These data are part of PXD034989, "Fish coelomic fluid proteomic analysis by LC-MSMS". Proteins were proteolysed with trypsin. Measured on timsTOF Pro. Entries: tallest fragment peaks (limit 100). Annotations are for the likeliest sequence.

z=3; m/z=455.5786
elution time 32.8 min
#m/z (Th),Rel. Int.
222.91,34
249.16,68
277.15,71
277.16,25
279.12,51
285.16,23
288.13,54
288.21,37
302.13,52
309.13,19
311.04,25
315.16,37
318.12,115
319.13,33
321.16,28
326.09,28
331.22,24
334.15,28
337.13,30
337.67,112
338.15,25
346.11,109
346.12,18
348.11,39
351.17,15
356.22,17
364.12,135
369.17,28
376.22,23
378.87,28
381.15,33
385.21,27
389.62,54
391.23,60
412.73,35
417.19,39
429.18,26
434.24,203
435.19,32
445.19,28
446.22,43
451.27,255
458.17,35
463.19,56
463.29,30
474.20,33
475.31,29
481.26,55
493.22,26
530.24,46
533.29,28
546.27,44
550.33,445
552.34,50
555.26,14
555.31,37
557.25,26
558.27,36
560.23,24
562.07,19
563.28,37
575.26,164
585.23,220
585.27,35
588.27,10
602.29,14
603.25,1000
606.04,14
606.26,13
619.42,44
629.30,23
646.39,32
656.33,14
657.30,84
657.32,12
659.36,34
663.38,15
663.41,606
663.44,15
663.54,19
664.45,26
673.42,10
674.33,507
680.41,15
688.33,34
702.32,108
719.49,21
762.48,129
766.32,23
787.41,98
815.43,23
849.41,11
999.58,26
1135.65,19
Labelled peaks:
| m/z | ion |
|---|---|
| 321.16 | y2-NH3 |
| 376.22 | internal VLY |
| 434.24 | y3-NH3 |
| 451.27 | y3 |
| 550.33 | y4 |
| 585.23 | b5-H2O |
| 603.25 | b5 |
| 646.39 | y5-NH3 |
| 663.41 | y5 |
| 702.32 | b6 |
| 762.48 | y6 |
ID: ALEEC[Carbamidomethyl]VIVLYR
Posterior probability: 0.90
Intensity explained: 46%; Protein match: NACHT domain-containing protein (A0A8C1VJF1); Position in protein: 615-625